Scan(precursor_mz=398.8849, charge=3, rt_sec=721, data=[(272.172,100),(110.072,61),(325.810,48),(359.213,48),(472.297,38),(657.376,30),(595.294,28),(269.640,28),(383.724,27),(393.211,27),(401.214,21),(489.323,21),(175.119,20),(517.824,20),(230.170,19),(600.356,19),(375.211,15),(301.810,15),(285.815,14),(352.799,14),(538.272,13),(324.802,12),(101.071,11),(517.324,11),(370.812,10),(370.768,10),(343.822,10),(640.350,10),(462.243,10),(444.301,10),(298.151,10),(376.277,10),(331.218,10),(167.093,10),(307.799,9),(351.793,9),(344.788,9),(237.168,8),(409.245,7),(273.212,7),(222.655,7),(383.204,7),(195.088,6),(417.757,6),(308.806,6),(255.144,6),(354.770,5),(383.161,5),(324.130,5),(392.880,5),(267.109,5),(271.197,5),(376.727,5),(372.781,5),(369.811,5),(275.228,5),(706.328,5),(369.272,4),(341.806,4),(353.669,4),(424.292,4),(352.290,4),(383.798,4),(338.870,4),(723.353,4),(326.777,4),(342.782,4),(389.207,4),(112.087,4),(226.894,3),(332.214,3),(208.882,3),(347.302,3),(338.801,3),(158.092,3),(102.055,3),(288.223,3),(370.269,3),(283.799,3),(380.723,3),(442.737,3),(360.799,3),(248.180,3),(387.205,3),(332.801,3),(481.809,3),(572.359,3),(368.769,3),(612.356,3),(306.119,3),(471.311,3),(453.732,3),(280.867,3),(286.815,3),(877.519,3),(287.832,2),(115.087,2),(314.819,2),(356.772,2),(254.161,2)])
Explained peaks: 272.172 [y_2] | 110.072 [imm. H] | 359.213 [b_1] | 472.297 [b_2] | 657.376 [b_4] | 595.294 [y_5] | 269.640 [y_4++] | 393.211 [parent-NH3+++] | 401.214 [y_3] | 175.119 [y_1] | 230.170 [cleaved tag] | 600.356 [b_3] | 538.272 [y_4] | 101.071 [imm. Q] | 640.350 [b_4-NH3] | 462.243 [b_6++] | 444.301 [a_2] | 298.151 [y_5++] | 331.218 [a_1] | 167.093 [int. GH-CO] | 383.204 [y_3-H2O] | 195.088 [int. GH] | 255.144 [y_2-NH3] | 324.130 [int. GHE] | 392.880 [parent-H2O+++] | 267.109 [int. HE] | 706.328 [y_6-NH3] | 353.669 [y_6-NH3++] | 723.353 [y_6] | 389.207 [b_5-NH3++] | 112.087 [imm. R-NH3] | 158.092 [y_1-NH3] | 102.055 [imm. E] | 572.359 [a_3] | 306.119 [int. GHE-H2O] | 453.732 [b_6-NH3++] | 254.161 [y_2-H2O]
Match: (+229.16)-EIQGHEPR
Match confidence: confident, 99%
Close rivals: -
Modifications: a TMT 6/10/11-plex tag on the N-terminus; Elemental formula: C48[13C]4H84N15[15N]O16; Precursor error: -2.3 ppm; Explained intensity: 57%; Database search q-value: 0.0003; Organism: Mus musculus; Precursor neutral mass: 1193.633 Da; Order not shown by the fragments: none

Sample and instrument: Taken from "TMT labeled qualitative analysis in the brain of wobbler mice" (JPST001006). This sample is of Mus musculus origin. The study compares brain proteomes of wobbler mice, a model of amyotrophic lateral sclerosis (ALS), with wild-type littermates. Samples were TMT-labelled, pooled and fractionated at high pH; each run is one fraction of the pooled mixture. The sample: material: brain; tmt mix: wobbler and wild type; fraction: 12. Enzymatic digestion was performed using trypsin. The mass spectrometer used for acquisition was Q Exactive.